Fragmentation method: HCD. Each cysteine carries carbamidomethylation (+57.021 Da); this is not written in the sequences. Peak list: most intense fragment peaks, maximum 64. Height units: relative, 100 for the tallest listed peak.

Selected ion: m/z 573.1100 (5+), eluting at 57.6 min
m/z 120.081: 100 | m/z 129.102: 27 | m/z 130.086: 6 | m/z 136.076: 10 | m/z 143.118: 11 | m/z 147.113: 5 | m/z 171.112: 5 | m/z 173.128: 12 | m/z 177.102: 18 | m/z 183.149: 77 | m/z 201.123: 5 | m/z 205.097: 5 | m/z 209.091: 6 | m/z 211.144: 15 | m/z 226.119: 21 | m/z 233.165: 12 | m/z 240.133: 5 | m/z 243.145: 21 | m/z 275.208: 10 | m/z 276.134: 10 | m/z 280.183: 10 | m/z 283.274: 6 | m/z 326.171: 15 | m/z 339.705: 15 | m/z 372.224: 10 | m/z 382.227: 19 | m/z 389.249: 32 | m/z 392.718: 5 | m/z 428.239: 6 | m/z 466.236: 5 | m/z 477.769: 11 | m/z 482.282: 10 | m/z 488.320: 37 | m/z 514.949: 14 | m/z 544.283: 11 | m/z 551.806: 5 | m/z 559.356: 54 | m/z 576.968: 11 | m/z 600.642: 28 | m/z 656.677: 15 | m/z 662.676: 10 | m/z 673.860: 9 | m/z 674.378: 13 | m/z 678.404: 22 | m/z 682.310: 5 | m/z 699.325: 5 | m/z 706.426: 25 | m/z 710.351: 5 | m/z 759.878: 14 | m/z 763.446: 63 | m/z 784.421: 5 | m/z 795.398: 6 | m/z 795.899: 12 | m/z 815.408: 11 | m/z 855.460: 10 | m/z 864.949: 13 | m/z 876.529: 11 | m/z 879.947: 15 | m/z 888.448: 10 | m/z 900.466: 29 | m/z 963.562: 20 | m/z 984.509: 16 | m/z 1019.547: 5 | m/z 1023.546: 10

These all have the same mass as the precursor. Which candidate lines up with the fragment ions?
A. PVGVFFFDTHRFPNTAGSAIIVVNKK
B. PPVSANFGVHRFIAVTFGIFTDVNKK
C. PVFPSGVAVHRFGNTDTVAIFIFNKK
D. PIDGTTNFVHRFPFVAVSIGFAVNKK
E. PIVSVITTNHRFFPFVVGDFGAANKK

D, which is PIDGTTNFVHRFPFVAVSIGFAVNKK.

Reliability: highly likely
Explained peaks: 120.081: imm. F, 183.149: a2, 763.446: y7, 559.356: y5, 488.320: y4, 389.249: y3, 900.466: b16^2, 600.642: b16^3, 129.102: y1-18, 706.426: y6, 243.145: int(NK), 963.562: y9, 382.227: y7^2, 177.102: int(GF-28), 984.509: b18-18^2, 211.144: b2, 326.171: b3, 864.949: b15^2, 173.128: int(SI-28), 876.529: y8, 815.408: b14^2, 576.968: b15^3, 143.118: int(VA-28), 482.282: y9^2, 275.208: y2, 662.676: b18^3, 372.224: y3-17, 276.134: int(GFA), 280.183: y5^2, 130.086: y1-17, 205.097: int(GF), 201.123: int(SI), 699.325: b7, 171.112: int(VA), 147.113: y1, 682.310: b7-17, 466.236: b5-18